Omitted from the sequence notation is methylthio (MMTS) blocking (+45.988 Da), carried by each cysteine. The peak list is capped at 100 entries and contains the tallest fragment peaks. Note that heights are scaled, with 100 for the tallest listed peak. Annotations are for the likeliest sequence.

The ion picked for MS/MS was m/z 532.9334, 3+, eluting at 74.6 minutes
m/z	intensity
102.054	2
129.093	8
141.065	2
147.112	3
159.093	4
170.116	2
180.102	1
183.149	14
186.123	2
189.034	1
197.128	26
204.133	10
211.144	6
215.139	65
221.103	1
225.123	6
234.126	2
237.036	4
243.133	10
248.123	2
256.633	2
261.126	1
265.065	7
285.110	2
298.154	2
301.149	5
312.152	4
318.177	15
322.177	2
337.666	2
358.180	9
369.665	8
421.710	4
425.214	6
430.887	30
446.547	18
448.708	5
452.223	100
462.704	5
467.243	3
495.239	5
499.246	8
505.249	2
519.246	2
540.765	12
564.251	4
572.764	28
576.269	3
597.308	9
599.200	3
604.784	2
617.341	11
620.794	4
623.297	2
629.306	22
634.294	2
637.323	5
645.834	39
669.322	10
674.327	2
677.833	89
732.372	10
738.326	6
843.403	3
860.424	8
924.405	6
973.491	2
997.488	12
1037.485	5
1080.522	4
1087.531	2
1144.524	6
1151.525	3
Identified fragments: {"y1 +K": 147.11, "y2 +G": 204.13, "y3 +N": 318.18, "y5 +WL": 617.34, "y6 +D": 732.37, "y7 +Q": 860.42, "y8 +H": 997.49, "y8(2+)": 499.25, "y9 +M(ox)": 1144.52, "y9(2+)": 572.76, "y10(2+) +I": 629.31, "y11(2+) +P": 677.83, "y11(3+)": 452.22, "b2 +EL": 243.13, "y2-H2O": 186.12, "y3-NH3": 301.15, "y6-NH3(2+)": 358.18, "y7-NH3": 843.40, "y7-H2O(2+)": 421.71, "y9-CH4SO": 1080.52, "y9-CH4SO(2+)": 540.77, "y9-NH3(2+)": 564.25, "y10-CH4SO(2+)": 597.31, "y10-NH3(2+)": 620.79, "y11-CH4SO(2+)": 645.83, "y11-NH3(2+)": 669.32, "b2-H2O": 225.12, "b3-H2O": 322.18, "a1": 102.05, "a2": 215.14, "int(LP-CO)": 183.15, "int(LP)": 211.14, "int(IM(ox))": 261.13, "int(PIM(ox)H)": 495.24, "int(PIM(ox)HQ)": 623.30, "int(PIM(ox)HQD)": 738.33, "imm(W)": 159.09}
Peptide: ELPIM(ox)HQDWLNGK (prob. 99%)
Precursor mass error: +1.1 ppm; Explained intensity: 75%; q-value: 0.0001; Observed mass: 1595.778 Da; Order taken from the database: E1-L2, W9-L10

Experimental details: Cleavage enzyme: trypsin. MS used: LTQ Orbitrap Elite.